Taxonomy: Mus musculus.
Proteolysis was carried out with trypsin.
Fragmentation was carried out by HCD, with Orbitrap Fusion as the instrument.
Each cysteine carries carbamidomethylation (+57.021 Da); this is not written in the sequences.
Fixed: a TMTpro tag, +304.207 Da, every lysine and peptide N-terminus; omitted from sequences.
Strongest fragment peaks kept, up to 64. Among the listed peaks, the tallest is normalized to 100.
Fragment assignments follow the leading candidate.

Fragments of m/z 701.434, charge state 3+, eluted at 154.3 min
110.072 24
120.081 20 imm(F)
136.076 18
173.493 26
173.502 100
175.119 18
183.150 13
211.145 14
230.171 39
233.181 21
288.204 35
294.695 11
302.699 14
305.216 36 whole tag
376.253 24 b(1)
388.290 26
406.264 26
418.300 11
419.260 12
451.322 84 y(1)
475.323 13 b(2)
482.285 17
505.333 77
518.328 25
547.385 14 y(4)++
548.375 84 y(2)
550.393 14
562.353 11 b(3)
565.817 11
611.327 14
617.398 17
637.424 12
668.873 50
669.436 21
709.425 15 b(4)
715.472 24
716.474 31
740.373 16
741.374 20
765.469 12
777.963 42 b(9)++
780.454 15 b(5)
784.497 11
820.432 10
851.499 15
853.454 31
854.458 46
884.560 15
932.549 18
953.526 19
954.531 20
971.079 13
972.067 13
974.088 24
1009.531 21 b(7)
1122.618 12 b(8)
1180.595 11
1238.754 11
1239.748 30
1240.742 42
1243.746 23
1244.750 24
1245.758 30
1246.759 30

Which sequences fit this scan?
1. AVSFANDLKPK - 99%
Apparently also in the isolation window: TVPLTDNTVIEEHLGR (3+, m/z 700.06): y(1) 175.119, y(4) 482.285, b(2) 505.333, y(5) 611.327, b(4) 715.472, y(6) 740.373, y(7) 853.454